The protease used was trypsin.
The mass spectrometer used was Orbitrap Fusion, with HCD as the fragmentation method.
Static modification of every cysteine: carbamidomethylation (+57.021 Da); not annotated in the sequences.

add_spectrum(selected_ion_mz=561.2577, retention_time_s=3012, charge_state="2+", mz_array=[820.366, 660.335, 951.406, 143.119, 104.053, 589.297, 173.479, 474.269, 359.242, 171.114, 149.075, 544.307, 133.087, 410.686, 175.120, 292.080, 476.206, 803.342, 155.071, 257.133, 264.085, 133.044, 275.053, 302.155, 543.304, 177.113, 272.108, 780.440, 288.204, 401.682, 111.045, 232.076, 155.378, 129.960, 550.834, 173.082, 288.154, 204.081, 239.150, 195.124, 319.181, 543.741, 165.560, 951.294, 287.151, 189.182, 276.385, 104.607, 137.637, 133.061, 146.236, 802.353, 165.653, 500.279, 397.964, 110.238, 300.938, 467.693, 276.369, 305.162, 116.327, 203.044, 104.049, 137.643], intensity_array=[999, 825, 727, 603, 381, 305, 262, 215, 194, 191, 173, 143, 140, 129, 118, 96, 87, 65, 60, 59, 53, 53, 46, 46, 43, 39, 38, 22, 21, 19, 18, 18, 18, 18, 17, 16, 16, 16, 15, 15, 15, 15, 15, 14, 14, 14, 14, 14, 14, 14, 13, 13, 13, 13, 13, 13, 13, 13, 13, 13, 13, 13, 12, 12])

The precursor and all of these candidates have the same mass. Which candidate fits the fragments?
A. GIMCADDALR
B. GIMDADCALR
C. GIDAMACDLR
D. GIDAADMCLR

Choice A (GIMCADDALR).

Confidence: 0.99
Peak annotations:
  104.053 imm. M
  133.044 imm. C(cam)
  143.119 a2
  171.114 b2
  175.120 y1
  204.081 internal CA-CO
  232.076 internal CA
  264.085 internal MC-CO
  288.204 y2
  292.080 internal MC
  302.155 b3
  359.242 y3
  401.682 y7-H2O++
  410.686 y7++
  467.693 y8-NH3++
  474.269 y4
  476.206 y8++
  589.297 y5
  660.335 y6
  802.353 y7-H2O
  803.342 y7-NH3
  820.366 y7
  951.406 y8